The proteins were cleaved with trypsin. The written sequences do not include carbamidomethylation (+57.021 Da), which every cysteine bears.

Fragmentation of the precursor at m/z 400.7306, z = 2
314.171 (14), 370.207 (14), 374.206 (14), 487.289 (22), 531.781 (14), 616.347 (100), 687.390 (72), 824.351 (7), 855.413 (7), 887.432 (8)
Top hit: IAEIQAR
Estimated probability: 45%
Alternative assignments: LAELQAR 45%
Mass alone cannot separate the I and L versions.
Observed mass: 799.447 Da
Peak labels (first sequence):
314.171 14 b3
370.207 14 unassigned
374.206 14 y3
487.289 22 y4
531.781 14 unassigned
616.347 100 y5
687.390 72 y6
824.351 7 unassigned
855.413 7 unassigned
887.432 8 unassigned